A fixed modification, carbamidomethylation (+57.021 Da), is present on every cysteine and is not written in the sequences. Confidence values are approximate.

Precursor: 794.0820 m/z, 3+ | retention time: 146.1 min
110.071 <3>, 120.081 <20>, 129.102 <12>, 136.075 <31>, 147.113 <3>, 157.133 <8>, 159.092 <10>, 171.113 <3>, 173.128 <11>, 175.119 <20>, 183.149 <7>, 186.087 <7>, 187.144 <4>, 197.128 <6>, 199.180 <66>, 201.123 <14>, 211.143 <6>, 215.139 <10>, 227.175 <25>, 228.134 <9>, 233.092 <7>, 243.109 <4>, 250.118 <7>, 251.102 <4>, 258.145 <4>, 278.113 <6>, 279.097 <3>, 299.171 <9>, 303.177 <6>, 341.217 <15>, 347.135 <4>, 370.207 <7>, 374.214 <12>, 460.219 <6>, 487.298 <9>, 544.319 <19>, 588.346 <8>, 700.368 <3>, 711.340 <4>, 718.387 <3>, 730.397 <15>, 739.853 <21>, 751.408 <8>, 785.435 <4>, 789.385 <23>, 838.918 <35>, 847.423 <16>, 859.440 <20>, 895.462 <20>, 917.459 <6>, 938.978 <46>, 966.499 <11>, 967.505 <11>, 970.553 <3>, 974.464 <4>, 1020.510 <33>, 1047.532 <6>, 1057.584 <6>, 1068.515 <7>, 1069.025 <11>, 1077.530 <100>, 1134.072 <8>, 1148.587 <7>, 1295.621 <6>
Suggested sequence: LINYSLVVGGTGPLDEWGIAGAR and a sodium ion in place of a proton (+21.982 Da), position not fixed by the fragments, probable
What each peak is:
  136.075 imm(Y)
  159.092 imm(W)
  171.113 internal GI
  173.128 internal SL-CO
  175.119 y1
  183.149 internal PL-CO
  199.180 a2
  201.123 internal SL
  211.143 internal PL
  227.175 b2
  228.134 internal IN
  233.092 internal YS-H2O
  250.118 internal NY-CO
  251.102 internal YS
  278.113 internal NY
  299.171 internal GIAG
  303.177 y3
  341.217 b3
  374.214 y4
  487.298 y5
  544.319 y6
  711.340 y14++
  730.397 y7
  739.853 y15++
  789.385 y16++
  838.918 y17++
  859.440 y8
  895.462 y18++
  938.978 y19++
  1020.510 y20++
  1069.025 y21-NH3++
  1077.530 y21++
  1134.072 y22++

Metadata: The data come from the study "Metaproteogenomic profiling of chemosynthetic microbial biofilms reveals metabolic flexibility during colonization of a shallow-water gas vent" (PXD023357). Sample conditions: organism: microbial mat metagenome (Epsilon- and Gammaproteobacteria); material: filamentous microbial biofilm; setting: shallow-water marine gas vent, about 3 m depth; extract: total protein, Laemmli buffer and urea, in-gel trypsin digest; method: label-free nanoLC-MS/MS, C18, Q Exactive HF, data-dependent acquisition. Proteins were digested with trypsin.